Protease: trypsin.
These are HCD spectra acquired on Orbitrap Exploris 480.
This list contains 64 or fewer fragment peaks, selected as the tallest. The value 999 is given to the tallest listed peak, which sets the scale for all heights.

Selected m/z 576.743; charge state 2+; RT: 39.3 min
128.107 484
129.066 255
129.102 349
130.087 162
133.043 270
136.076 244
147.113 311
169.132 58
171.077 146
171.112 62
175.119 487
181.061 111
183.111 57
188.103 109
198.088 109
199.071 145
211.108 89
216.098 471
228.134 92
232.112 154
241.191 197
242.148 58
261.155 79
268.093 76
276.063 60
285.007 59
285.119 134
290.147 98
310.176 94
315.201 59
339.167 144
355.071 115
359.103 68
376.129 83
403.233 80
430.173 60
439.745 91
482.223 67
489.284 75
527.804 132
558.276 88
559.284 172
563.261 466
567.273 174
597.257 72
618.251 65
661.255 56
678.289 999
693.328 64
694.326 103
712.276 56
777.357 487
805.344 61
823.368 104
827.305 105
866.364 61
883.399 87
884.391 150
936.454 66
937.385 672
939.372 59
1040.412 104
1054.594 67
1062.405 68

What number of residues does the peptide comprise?
A total of 9 residues.

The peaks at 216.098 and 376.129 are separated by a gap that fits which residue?
The distance between the peaks is 160.031, which fits the residue mass of cysteine (C) with carbamidomethylation, 160.031.

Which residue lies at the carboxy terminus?
Arginine (R)

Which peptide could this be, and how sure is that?
TNC(+57.02)VDC(+57.02)LDR 0.99

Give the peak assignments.
133.043 -> imm C(cam), 175.119 -> y1, 188.103 -> a2, 198.088 -> b2-H2O, 199.071 -> b2-NH3, 216.098 -> b2, 276.063 -> int. DC(+57.02), 290.147 -> y2, 359.103 -> b3-NH3, 376.129 -> b3, 403.233 -> y3, 563.261 -> y4, 678.289 -> y5, 777.357 -> y6, 937.385 -> y7

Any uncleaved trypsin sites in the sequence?
No.

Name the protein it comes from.
Phosphatidylinositol-3-phosphatase SAC1 (A0A8R2R6M3), residues 388 to 396.